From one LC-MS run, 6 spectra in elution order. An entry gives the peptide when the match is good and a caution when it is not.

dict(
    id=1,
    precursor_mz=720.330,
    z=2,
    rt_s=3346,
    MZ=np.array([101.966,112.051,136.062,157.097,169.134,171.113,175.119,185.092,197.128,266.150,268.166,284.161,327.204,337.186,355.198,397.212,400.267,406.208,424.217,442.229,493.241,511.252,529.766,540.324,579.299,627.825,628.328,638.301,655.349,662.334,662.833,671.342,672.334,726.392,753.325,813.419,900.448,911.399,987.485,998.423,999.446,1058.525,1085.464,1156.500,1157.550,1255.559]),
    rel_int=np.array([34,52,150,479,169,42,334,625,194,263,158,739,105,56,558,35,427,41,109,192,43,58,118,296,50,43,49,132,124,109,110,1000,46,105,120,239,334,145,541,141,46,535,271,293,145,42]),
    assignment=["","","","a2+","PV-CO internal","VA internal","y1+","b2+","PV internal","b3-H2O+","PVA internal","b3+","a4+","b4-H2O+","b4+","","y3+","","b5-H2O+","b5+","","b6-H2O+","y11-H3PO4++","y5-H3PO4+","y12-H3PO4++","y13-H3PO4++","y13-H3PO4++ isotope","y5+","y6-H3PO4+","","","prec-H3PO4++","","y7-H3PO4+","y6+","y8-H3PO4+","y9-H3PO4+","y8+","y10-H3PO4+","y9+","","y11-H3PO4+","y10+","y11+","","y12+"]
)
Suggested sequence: SPVASSSADAS(+79.97)PKR [0.99]
Matched intensity: 92%
Backbone bonds with an ion: 9 of 13
Protein match: HMG (hmg-11, G5EEL9)
Residues the ladder does not order: S1-P2, S7-A8, A10-S11, P12-K13

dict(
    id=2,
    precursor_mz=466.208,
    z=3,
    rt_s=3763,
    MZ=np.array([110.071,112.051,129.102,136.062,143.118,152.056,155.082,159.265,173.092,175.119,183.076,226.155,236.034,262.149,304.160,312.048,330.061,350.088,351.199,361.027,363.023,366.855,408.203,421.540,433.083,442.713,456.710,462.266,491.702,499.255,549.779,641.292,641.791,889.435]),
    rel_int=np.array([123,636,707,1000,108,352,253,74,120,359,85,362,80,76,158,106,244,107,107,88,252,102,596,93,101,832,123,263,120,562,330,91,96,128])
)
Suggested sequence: unidentified

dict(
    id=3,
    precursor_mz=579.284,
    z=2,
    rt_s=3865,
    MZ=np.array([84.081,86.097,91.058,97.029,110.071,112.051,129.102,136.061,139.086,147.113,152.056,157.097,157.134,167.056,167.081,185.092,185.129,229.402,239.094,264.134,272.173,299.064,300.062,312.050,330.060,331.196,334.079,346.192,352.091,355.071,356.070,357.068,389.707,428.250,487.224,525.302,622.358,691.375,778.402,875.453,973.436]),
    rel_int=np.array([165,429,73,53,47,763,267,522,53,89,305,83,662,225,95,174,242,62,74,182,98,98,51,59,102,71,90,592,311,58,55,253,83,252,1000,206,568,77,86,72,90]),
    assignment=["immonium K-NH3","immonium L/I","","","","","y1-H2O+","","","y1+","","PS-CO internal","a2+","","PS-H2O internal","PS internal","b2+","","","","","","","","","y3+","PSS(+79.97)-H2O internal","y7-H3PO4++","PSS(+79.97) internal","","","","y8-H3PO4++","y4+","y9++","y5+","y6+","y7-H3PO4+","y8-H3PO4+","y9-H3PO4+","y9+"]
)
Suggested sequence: ALPSS(+79.97)PPPPSK [0.95]
Matched intensity: 65%
Backbone bonds with an ion: 6 of 10
Protein match: 5'-3' exoribonuclease 1 (xrn-1, Q9BHK7)
Residues the ladder does not order: A1-L2, P3-S5, P9-S10

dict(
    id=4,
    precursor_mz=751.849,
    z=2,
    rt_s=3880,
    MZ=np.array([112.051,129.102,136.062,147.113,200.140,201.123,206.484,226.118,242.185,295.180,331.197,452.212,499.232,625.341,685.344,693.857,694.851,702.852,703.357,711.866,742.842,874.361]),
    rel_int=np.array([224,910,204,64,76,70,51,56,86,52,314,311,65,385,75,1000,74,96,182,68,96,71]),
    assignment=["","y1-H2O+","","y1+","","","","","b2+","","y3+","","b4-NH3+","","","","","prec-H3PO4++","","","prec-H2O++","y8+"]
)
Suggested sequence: KLC(+57.02)NLTSTSS(+79.97)PSK [0.45]; KLC(+57.02)NLTSTS(+79.97)SPSK [0.15]; KLC(+57.02)NLTS(+79.97)TSSPSK [0.10]; KLC(+57.02)NLTST(+79.97)SSPSK [0.10]; another sequence or form [0.20]
Localization is not certain.

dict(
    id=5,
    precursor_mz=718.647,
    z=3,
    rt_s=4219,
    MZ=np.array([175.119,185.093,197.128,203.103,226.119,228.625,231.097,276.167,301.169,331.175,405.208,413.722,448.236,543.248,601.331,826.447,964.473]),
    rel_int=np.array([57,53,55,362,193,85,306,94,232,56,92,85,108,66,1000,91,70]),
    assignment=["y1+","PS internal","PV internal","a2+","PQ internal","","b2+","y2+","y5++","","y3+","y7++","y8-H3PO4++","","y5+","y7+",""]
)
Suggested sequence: TEPSSNEELSSS(+79.97)PQPVETR [0.70]; TEPSSNEELSS(+79.97)SPQPVETR [0.05]; TEPSSNEELS(+79.97)SSPQPVETR [0.05]; another sequence or form [0.20]
Localization is not certain.
Protein match: BEN domain-containing protein (CELE_F12F6.1, G5EE62)

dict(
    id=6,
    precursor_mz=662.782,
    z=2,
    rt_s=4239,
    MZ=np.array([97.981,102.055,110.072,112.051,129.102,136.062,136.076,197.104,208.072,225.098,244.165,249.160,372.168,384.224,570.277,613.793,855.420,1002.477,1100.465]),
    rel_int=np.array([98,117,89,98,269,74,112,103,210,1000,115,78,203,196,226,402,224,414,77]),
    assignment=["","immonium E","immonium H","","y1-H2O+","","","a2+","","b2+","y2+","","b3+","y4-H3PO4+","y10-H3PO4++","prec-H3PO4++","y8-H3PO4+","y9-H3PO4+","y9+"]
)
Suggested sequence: SHFDNLEAS(+79.97)PK [0.98]
Matched intensity: 84%
Backbone bonds with an ion: 3 of 10
Protein match: Receptor-mediated endocytosis protein 6 (rme-6, Q9GYH7)
Residues the ladder does not order: S1-H2, D4-S9, P10-K11

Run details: The sample originates from Caenorhabditis elegans. The sample: material: whole animals, neuronal proteins labelled by TurboID; genotype: pkc-1(nj3) loss of function; pan-neuronal TurboID; time: young adult; extract: streptavidin-enriched proteins, phosphopeptides. Proteins were proteolysed with trypsin. Setup: Q Exactive HF, HCD.